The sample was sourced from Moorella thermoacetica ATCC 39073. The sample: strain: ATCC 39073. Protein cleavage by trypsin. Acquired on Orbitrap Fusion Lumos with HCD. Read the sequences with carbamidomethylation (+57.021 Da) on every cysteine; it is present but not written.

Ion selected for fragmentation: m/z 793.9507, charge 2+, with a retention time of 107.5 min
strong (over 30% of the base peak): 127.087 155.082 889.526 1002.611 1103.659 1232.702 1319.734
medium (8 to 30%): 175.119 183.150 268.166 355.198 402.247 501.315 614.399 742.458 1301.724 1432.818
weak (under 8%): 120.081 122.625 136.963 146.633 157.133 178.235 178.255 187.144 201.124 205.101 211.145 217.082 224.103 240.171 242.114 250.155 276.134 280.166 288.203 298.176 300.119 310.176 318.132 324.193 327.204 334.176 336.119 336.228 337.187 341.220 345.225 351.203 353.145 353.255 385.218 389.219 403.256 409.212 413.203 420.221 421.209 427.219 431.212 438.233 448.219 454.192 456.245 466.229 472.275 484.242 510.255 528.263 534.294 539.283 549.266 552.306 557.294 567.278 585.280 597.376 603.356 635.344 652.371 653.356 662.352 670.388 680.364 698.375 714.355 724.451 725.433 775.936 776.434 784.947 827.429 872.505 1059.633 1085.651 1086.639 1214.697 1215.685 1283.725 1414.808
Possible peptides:
1. GPLSETIFQLVGGLR (99%)
Modified residues: none
Precursor mass error: +2.6 ppm
Share of listed intensity explained: 87%
Bonds covered: 13 of 14
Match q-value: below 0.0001
Residues whose order the peaks leave open: G1-P2
Fragment ions: {"y1": 175.119, "y2": 288.203, "y3": 345.225, "y4": 402.247, "y5": 501.315, "y6": 614.399, "y7": 742.458, "y8": 889.526, "y9": 1002.611, "y10": 1103.659, "y11": 1232.702, "y12": 1319.734, "y13": 1432.818, "b2": 155.082, "b3": 268.166, "b4": 355.198, "b5": 484.242, "b7": 698.375, "y4-NH3": 385.218, "y6-NH3": 597.376, "y7-NH3": 725.433, "y8-NH3": 872.505, "y10-H2O": 1085.651, "y10-NH3": 1086.639, "y11-H2O": 1214.697, "y11-NH3": 1215.685, "y12-H2O": 1301.724, "y13-H2O": 1414.808, "b3-H2O": 250.155, "b4-H2O": 337.187, "b5-H2O": 466.229, "b6-H2O": 567.278, "b7-H2O": 680.364, "b8-H2O": 827.429, "a2": 127.087, "a3": 240.171, "a4": 327.204, "a5": 456.245, "precursor-H2O++": 784.947, "internal-PL-CO": 183.150, "internal-LS": 201.124, "internal-PL": 211.145, "internal-SE": 217.082, "internal-FQ": 276.134, "internal-PLS-H2O": 280.166, "internal-PLS": 298.176, "internal-SET-H2O": 300.119, "internal-SET": 318.132, "internal-QLV": 341.220, "internal-IFQ": 389.219, "internal-PLSE": 427.219, "internal-LSET": 431.212, "immonium F": 120.081}